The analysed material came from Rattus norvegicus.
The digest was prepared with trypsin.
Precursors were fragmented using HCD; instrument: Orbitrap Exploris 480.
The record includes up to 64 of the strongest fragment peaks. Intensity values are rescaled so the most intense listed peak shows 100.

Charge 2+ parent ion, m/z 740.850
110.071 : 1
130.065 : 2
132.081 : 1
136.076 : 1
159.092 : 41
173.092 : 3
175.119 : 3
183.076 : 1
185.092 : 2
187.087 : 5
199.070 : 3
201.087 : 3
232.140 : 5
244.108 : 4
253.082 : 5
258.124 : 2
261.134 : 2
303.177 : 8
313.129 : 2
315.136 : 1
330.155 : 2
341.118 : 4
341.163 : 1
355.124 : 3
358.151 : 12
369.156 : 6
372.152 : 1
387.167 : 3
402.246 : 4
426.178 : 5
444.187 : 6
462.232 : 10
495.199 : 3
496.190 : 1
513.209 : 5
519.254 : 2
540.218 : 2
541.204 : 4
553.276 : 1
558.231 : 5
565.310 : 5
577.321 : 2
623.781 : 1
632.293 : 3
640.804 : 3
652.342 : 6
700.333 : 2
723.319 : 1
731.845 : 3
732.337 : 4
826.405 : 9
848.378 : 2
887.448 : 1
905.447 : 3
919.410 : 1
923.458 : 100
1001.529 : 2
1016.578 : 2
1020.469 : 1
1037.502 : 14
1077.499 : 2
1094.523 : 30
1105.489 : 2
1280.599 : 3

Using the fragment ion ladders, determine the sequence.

The precursor at m/z 740.850 with charge 2+ has a neutral mass of 1479.685 Da.

y series from the C-terminal end, starting value H2O + H+ (19.018):
y1 175.119: +156.101 = R
y2 232.140: +57.021 = G
y3 303.177: +71.037 = A
y4 402.246: +99.069 = V
y5 565.310: +163.064 = Y
y6 652.342: +87.032 = S
y8 826.405: +174.063 = maybe S + S
y9 923.458: +97.053 = P
y10 1037.502: +114.044 = N
y11 1094.523: +57.021 = G
y12 1280.599: +186.076 = W
Last y -> MH+ (whole peptide): 200.09 = a gap, perhaps A + E

b series | from N-terminus | start H+ (1.007):
b2 201.087: +200.080 = a gap, perhaps A + E
b3 387.167: +186.080 = W
b4 444.187: +57.020 = G
b5 558.231: +114.044 = N

Sequence with mass gaps: {200.080}WGNP{174.063}SYVAGR.

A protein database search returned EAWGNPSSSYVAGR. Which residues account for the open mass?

EA weighs 200.080, for the gap of 200.080.
SS weighs 174.064, for the gap of 174.063.
Peptide mass: 1479.674 Da (calculated).

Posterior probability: 99%
Fragment annotation:
- y9, 923.458
- Imm-W, 159.092
- y11, 1094.523
- y10, 1037.502
- WGN internal, 358.151
- y9^2, 462.232
- y8, 826.405
- y3, 303.177
- y6, 652.342
- b3-H2O, 369.156
- b4, 444.187
- b4-H2O, 426.178
- b5, 558.231
- y2, 232.140
- y5, 565.310
- WG internal, 244.108
- b5-NH3, 541.204
- y4, 402.246
- precursor-NH3^2, 732.337
- y9-H2O, 905.447
- b2, 201.087
- y12-NH3^2, 632.293
- y12^2, 640.804
- y12, 1280.599
- b3, 387.167
- a2, 173.092
- precursor-H2O^2, 731.845
- y1, 175.119
- y10^2, 519.254
- b5-H2O, 540.218
- AW internal, 258.124
- y11-NH3, 1077.499
- PS internal, 185.092
- Imm-Y, 136.076
- b2-H2O, 183.076
- y10-NH3, 1020.469